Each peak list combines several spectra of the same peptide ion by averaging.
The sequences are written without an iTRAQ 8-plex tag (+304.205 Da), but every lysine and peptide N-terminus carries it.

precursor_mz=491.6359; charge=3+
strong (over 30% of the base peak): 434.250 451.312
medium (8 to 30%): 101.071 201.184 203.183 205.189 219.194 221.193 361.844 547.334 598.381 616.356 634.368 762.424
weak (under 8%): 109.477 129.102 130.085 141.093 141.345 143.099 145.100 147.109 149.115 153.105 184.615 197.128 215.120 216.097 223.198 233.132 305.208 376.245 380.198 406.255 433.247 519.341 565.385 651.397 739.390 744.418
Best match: EISQLFK
ID confidence: firm, 99%
Calculated mass: 1471.8860 Da
Order taken from the database: none
Matched peaks: 101.07 (immonium Q), 216.10 (int. SQ), 305.21 (intact tag), 406.26 (a1+), 434.25 (b1+), 451.31 (y1+), 519.34 (a2+), 547.33 (b2+), 598.38 (y2+), 616.36 (b3-H2O+), 634.37 (b3+), 744.42 (b4-H2O+), 762.42 (b4+)

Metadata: The sample derives from Arabidopsis thaliana. Precursors were fragmented using HCD.